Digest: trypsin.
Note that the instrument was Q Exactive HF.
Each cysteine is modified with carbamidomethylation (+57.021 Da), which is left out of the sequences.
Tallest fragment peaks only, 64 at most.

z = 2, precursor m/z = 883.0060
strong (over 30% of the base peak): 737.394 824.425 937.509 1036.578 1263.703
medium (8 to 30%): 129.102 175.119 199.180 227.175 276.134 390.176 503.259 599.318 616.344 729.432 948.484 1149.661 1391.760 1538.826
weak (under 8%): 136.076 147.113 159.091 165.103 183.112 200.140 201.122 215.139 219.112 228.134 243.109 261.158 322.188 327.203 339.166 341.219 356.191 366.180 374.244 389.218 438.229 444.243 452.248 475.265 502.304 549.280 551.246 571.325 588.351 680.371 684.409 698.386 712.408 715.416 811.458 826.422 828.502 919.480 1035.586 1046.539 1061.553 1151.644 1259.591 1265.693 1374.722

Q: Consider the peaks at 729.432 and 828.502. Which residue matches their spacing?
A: gap=99.070; residue=valine (V); residue mass=99.068

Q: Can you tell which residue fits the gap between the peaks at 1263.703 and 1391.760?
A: Subtraction gives 128.057, which matches the residue mass of glutamine (Q) (128.059).

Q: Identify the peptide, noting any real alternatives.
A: ILFQNIVLSGGSTLFR, 99%

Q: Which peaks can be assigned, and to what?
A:
  1036.578 y10
  937.509 y9
  824.425 y8
  1263.703 y12
  737.394 y7
  1149.661 y11
  227.175 b2
  199.180 a2
  276.134 int. FQ
  616.344 b5
  599.318 b5-17
  503.259 int. LFQN
  1391.760 y13
  390.176 int. FQN
  175.119 y1
  1538.826 y14
  729.432 b6
  680.371 y6
  356.191 int. QNI
  243.109 int. QN
  389.218 int. LFQ
  712.408 b6-17
  228.134 int. NI
  322.188 y2
  374.244 b3
  588.351 a5
  200.140 int. NI-28
  828.502 b7
  327.203 int. NIV
  502.304 b4
  261.158 int. LF
  201.122 int. LS
  183.112 int. LS-18
  215.139 int. TL

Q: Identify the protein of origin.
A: Uncharacterized protein (A0A7M7QCR8), residues 305 to 320 (other genes whose proteins hold it: 5).